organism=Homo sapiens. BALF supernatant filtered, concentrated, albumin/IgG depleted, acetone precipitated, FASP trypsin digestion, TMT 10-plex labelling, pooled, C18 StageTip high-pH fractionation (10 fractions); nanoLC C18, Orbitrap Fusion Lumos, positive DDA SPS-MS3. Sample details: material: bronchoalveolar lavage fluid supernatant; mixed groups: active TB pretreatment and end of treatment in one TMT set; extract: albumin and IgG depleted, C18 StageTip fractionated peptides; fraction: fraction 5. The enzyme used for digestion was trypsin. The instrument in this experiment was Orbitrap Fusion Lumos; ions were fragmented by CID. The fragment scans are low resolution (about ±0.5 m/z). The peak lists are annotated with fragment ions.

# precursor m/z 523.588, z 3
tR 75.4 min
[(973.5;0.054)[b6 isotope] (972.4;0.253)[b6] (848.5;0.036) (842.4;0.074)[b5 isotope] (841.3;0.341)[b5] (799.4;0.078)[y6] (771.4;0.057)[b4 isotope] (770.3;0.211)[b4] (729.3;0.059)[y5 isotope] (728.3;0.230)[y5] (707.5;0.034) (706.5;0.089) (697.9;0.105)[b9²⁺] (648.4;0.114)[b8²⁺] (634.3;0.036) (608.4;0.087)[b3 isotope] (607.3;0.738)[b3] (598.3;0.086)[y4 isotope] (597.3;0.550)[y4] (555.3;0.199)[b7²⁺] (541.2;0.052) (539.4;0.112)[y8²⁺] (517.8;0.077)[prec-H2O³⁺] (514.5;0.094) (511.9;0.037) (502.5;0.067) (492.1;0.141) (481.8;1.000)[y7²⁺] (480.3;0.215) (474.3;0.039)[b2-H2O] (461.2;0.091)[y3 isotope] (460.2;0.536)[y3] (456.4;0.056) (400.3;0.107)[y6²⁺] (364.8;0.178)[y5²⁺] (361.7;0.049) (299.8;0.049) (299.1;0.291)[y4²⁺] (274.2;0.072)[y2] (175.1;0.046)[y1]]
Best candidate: (+229.16)-FDDYAMHWVR
Estimated probability: 0.99
Modified residues: a TMT 6/10/11-plex tag on the N-terminus; Calculated mass: 1567.7445 Da; Explained intensity: 86%; Bonds covered: 8 of 9; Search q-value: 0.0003; Observed mass: 1567.742 Da; Cleavage: one end was not made by the enzyme; Order taken from the database: F1-D2